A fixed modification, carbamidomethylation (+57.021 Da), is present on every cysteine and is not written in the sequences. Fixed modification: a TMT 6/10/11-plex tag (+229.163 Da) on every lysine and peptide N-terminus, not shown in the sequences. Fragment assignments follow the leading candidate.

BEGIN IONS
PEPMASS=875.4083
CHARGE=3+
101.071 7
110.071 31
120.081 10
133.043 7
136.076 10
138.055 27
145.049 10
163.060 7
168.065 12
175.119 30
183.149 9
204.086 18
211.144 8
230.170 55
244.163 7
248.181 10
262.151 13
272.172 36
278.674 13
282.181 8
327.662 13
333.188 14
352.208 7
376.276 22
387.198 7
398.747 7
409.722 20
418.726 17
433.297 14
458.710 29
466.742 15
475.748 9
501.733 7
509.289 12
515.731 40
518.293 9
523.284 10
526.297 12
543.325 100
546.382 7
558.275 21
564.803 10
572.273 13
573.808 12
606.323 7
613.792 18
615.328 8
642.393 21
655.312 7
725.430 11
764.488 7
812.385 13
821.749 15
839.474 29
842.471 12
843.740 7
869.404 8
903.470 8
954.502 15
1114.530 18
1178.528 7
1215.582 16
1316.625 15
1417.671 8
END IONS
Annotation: {"175.119": "y1", "262.151": "y2", "333.188": "y3", "543.325": "y5", "642.393": "y6", "903.470": "y8", "1178.528": "y10", "244.163": "b2++", "327.662": "b3++", "458.710": "b5++", "515.731": "b6++", "572.273": "b7++", "526.297": "y5-NH3", "725.430": "y7-CH4SO", "839.474": "y8-CH4SO", "954.502": "y9-CH4SO", "1114.530": "y10-CH4SO", "1215.582": "y11-CH4SO", "1316.625": "y12-CH4SO", "1417.671": "y13-CH4SO", "278.674": "b3-H3PO4++", "352.208": "b4-H3PO4++", "409.722": "b5-H3PO4++", "466.742": "b6-H3PO4++", "523.284": "b7-H3PO4++", "573.808": "b8-H3PO4++", "613.792": "b8-H2O++", "812.385": "b12-H3PO4++", "869.404": "precursor-H2O+++", "183.149": "int(PL-CO)", "211.144": "int(PL)", "282.181": "int(PLA)", "120.081": "imm. F", "133.043": "imm. C(cam)", "230.170": "whole tag"}
Assignment: TRS(ph)FDNLTTTCDNM(ox)VPLASR - 85%; alternatively T(ph)RSFDNLTTTCDNM(ox)VPLASR - 10%
The doubt is over which residue is modified.
Modified residues: phosphorylation on S3 and oxidation on M14
Precursor mass error: +2.1 ppm
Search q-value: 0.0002
From protein: Phosphatidylinositol-3,5-bisphosphate 3-phosphatase MTMR3 (Mtmr3, Q5PQT2)
Location: 607-626

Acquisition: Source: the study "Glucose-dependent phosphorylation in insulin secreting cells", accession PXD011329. The specimen is from Rattus norvegicus. The sample: strain: INS-1E; material: cell lysate; medium: Krebs-Ringer bicarbonate HEPES buffer; extract: TiO2 phosphopeptide-enriched; multiplexed conditions: high glucose 16.7 mM and low glucose 2.5 mM at 5, 30 and 60 min. Proteins were digested with trypsin. Instrument = LTQ Orbitrap Elite.